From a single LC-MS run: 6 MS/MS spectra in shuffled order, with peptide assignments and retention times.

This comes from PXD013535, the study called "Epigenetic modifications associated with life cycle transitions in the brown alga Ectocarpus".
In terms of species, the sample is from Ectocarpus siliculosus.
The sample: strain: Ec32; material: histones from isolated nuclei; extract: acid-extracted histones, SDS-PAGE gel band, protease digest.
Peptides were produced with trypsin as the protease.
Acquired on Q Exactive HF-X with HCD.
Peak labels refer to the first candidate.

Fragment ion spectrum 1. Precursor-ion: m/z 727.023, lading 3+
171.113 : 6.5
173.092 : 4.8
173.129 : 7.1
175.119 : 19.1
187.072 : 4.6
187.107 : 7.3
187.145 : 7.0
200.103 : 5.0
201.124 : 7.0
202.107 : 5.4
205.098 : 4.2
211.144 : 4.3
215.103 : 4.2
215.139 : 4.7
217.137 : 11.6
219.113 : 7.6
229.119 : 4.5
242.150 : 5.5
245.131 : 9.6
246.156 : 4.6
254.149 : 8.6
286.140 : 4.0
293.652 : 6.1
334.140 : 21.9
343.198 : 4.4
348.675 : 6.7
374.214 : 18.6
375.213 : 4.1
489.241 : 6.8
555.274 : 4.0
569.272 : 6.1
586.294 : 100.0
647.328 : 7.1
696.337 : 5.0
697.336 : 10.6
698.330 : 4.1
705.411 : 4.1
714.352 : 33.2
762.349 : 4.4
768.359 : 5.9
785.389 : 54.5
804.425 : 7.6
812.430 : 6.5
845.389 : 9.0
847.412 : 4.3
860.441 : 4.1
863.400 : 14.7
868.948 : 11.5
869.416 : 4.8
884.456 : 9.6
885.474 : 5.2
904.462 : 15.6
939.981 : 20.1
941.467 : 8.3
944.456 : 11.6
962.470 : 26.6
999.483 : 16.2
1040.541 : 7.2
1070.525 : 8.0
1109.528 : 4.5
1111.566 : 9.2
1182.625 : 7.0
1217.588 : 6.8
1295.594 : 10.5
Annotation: 586.294 y5; 785.389 y7; 714.352 y6; 962.470 b9; 334.140 int. FAD; 175.119 y1; 374.214 y3; 999.483 y9; 863.400 b8; 944.456 b9-18; 217.137 a2; 1295.594 b12; 884.456 y8; 245.131 b2; 845.389 b8-18; 1070.525 y10; 219.113 int. FA; 187.107 int. VD-28; 173.129 int. TV-28; 647.328 b6; 201.124 int. TV; 1217.588 y11; 489.241 y4; 348.675 y6-18(2+); 171.113 int. VA; 569.272 y5-17; 293.652 y5(2+); 768.359 y7-17; 696.337 y6-18; 200.103 int. AQ; 246.156 y2; 187.072 int. AD; 1109.528 b10; 762.349 b7; 215.103 int. VD; 286.140 int. ADV
Call: MLVGM[+15.9949]VDTVFADVAQPDQAR
Confidence in the match: probable
Also possible: M[+15.9949]LVGMVDTVFADVAQPDQAR, unlikely
Same sequence; the site is what is uncertain.
Recorded at 81.5 min

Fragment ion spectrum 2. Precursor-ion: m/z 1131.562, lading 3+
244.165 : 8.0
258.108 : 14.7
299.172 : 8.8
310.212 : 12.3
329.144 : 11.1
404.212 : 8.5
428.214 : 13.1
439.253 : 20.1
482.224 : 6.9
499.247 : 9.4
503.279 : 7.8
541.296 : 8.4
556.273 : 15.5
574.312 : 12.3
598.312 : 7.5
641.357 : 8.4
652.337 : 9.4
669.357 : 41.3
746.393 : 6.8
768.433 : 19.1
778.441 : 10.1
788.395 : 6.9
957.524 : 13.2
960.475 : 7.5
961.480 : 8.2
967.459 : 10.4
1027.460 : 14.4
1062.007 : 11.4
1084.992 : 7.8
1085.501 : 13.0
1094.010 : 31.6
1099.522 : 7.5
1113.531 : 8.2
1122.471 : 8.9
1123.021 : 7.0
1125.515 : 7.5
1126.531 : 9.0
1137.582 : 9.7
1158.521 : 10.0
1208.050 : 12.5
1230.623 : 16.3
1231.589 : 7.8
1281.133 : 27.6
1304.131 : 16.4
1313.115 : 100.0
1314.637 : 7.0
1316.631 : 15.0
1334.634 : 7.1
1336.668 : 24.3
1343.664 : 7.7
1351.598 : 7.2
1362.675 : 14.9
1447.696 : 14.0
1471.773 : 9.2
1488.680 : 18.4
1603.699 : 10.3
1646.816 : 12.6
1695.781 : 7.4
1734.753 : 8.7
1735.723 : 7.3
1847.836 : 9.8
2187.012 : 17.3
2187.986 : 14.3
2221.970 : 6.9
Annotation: 1313.115 y24(2+); 669.357 b7; 1094.010 y20(2+); 1281.133 y24-64(2+); 439.253 int. PIVE; 768.433 b8; 1488.680 y14; 2187.012 y20; 1304.131 y24-18(2+); 556.273 b6; 1316.631 y12; 1362.675 y25(2+); 258.108 int. QE; 1447.696 y27(2+); 428.214 b4; 1085.501 y20-17(2+); 1208.050 y22(2+); 574.312 y5; 310.212 int. LVP; 1062.007 y20-64(2+); 329.144 int. QEA; 1603.699 y15; 1158.521 y21(2+); 1847.836 y17; 499.247 b5; 652.337 b7-17; 1126.531 y21-64(2+); 299.172 b3; 1734.753 y16; 404.212 y3; 641.357 a7; 503.279 y4; 1084.992 y20-18(2+); 482.224 b5-17; 746.393 y7
Call: AVQEAGLVPIVEPEILMDGDHNM[+15.9949]ATTAAVQEK
Confidence in the match: confident
Also possible: none
Recorded at 83.2 min

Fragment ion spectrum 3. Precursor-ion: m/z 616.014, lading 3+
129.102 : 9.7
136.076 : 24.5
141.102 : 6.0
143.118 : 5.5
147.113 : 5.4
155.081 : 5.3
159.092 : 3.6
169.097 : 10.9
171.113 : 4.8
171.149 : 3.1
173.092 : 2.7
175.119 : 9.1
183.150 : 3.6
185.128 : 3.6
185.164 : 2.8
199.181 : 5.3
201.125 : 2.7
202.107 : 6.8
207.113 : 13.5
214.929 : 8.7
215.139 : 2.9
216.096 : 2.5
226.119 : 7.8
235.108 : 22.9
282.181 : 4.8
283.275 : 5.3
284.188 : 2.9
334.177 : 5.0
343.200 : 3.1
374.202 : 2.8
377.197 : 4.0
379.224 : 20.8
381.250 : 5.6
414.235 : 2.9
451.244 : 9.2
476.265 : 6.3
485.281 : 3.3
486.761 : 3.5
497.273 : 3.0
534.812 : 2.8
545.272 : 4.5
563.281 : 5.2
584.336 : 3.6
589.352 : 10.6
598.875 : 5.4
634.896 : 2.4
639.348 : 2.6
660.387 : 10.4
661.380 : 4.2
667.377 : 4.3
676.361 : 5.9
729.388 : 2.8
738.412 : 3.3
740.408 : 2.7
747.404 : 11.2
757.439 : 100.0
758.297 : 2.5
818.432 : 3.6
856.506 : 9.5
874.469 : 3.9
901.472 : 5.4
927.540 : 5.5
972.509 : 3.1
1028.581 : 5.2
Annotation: 757.439 y7; 136.076 imm(Y); 235.108 b2; 379.224 y7(2+); 207.113 a2; 747.404 b8; 169.097 int. PA; 589.352 y5; 660.387 y6; 856.506 y8; 175.119 y1; 476.265 y4; 141.102 int. PA-28; 676.361 b7; 381.250 int. VPAL; 927.540 y9; 143.118 int. AV-28; 901.472 b10-18; 155.081 int. AT-18; 563.281 b6; 1028.581 y10; 334.177 b3; 171.113 int. AV; 282.181 int. PAL; 545.272 b6-18; 377.197 y3; 818.432 b9; 185.128 int. AL; 972.509 b11-18; 343.200 int. ASAL; 729.388 b8-18; 740.408 y7-17; 173.092 int. AT
Call: YAVASALAATAVPALVMAR
Confidence in the match: confident
Also possible: none
Recorded at 88.8 min

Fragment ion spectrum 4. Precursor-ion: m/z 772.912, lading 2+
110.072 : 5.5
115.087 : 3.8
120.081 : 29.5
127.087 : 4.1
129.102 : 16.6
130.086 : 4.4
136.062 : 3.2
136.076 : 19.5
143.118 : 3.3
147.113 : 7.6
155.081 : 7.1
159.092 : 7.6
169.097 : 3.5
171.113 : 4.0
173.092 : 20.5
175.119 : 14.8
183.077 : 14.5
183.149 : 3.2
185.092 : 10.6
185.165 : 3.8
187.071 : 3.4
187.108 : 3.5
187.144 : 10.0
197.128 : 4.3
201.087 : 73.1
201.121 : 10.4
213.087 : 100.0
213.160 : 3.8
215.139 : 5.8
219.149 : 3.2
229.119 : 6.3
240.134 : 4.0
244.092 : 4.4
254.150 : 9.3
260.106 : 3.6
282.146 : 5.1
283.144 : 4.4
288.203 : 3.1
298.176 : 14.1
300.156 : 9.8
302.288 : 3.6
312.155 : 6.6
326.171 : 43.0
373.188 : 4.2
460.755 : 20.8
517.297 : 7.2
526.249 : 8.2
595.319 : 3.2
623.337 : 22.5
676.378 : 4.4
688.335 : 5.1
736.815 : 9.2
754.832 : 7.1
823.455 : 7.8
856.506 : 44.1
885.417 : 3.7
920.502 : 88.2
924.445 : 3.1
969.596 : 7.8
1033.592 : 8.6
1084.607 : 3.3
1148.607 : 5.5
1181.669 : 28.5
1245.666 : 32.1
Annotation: 213.087 int. PD; 920.502 y7; 201.087 b2; 856.506 y7-64; 326.171 int. PDI; 1245.666 y10; 120.081 imm(F); 1181.669 y10-64; 623.337 y10(2+); 460.755 y7(2+); 173.092 a2; 175.119 y1; 183.077 b2-18; 185.092 int. PD-28; 300.156 b3; 1033.592 y8; 823.455 y6; 517.297 y8(2+); 312.155 int. VPD; 229.119 int. DI; 1148.607 y9; 282.146 b3-18; 676.378 y5; 197.128 int. VP; 373.188 int. PFQ; 171.113 int. AV; 143.118 int. AV-28; 288.203 y2
Call: EAVPDIPFQM[+15.9949]LLR
Confidence in the match: confident
Also possible: none
Recorded at 86.3 min

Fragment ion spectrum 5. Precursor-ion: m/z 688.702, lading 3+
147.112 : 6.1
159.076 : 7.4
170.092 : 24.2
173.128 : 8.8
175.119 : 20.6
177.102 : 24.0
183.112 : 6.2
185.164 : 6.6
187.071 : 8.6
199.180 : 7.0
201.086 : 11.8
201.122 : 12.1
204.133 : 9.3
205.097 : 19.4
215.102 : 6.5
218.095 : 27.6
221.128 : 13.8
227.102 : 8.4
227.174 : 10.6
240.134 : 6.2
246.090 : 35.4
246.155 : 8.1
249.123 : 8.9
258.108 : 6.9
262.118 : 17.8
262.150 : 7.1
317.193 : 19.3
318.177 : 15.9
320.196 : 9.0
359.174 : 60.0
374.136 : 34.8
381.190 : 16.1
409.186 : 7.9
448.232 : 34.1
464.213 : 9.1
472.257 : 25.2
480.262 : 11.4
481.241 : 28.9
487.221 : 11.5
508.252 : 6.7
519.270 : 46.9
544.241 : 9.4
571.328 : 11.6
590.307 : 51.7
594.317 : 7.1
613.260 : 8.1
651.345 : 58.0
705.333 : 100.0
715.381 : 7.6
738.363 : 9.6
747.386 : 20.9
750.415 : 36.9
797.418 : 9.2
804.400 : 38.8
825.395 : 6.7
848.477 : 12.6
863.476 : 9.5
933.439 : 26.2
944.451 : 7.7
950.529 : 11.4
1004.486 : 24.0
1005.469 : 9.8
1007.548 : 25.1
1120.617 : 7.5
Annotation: 359.174 b3; 651.345 y6; 750.415 y7; 246.090 b2; 374.136 int. PEM[+15.9949]; 481.241 y4; 218.095 a2; 472.257 b4; 1007.548 y10; 747.386 y14(2+); 318.177 y3; 571.328 b5; 487.221 int. PEM[+15.9949]I; 950.529 y9; 544.241 int. PEM[+15.9949]IG; 204.133 y2; 797.418 b7; 464.213 y4-17; 944.451 b8; 715.381 y14-64(2+); 1120.617 y11; 594.317 y5; 147.112 y1
Call: NMLIVPEM[+15.9949]IGSIVGIYNGK
Confidence in the match: confident
Also possible: none
Recorded at 94.6 min

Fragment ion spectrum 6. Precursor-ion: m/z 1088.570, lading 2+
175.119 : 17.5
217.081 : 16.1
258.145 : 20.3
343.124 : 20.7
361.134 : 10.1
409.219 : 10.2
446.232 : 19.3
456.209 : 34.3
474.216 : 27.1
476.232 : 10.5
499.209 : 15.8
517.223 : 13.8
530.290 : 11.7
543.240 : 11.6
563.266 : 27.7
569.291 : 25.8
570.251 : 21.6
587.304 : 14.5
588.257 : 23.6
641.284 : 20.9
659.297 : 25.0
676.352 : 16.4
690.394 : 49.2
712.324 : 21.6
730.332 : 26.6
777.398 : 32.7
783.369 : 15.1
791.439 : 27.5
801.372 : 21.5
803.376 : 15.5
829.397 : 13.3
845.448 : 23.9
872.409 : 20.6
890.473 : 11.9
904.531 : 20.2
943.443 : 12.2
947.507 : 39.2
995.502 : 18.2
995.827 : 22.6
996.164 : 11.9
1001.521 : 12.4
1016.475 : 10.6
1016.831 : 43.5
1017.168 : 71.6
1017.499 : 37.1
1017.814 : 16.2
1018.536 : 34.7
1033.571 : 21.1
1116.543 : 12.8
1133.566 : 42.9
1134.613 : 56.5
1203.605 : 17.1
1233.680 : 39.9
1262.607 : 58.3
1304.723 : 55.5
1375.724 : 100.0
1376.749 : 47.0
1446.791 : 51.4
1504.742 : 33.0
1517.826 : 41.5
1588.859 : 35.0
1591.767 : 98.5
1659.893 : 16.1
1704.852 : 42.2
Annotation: 1134.613 y10; 1304.723 y12; 1446.791 y14; 690.394 y6; 1517.826 y15; 1233.680 y11; 1588.859 y16; 791.439 y7; 730.332 b9; 659.297 b8; 588.257 b7; 712.324 b9-18; 570.251 b7-18; 801.372 b10; 1033.571 y9; 641.284 b8-18; 872.409 b11; 904.531 y8; 175.119 y1; 217.081 b2; 1659.893 y17; 499.209 b6-18; 517.223 b6; 943.443 b12; 409.219 y3
Call: TDTGAAAAAAAAVTELTPLASFR
Confidence in the match: confident
Also possible: none
Recorded at 97.7 min